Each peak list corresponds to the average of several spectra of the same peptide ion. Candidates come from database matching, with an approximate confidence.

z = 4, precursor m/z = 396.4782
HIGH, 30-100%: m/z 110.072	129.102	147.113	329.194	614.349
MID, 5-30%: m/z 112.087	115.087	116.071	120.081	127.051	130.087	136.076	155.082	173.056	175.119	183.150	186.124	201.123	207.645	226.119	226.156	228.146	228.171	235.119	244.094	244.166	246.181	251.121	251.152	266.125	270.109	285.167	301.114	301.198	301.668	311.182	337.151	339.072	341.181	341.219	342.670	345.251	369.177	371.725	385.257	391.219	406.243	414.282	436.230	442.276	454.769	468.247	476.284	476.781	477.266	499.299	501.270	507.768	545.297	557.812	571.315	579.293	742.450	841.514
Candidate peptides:
1. RATIGDQVKPGDVVK (confident)
Molecular formula: C68H119N21O22 | Calculated monoisotopic mass: 1581.8839 Da | Explained intensity: 55% | From protein: Dual-specificity RNA pseudouridine synthase RluF (rluF, P32684) | Stretches of unproven order: R1-A2, D6-Q7, K9-D12
Marked peaks: 329.194 is b3, 129.102 is y1-H2O, 147.113 is y1, 130.087 is y1-NH3, 228.146 is b2, 301.114 is internal-GDQ, 311.182 is b3-H2O, 301.198 is a3, 442.276 is b4, 571.315 is y11^2, 246.181 is y2, 414.282 is a4, 173.056 is internal-GD, 369.177 is internal-PGDV, 499.299 is b5, 742.450 is y7, 468.247 is internal-PGDVV, 270.109 is internal-PGD, 244.094 is internal-DQ, 345.251 is y3, 155.082 is internal-PG, 228.171 is y2-H2O, 841.514 is y8, 371.725 is y7^2, 112.087 is imm(R-NH3), 226.156 is internal-KP

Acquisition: Species sampled: Escherichia coli. The fragments were produced by HCD.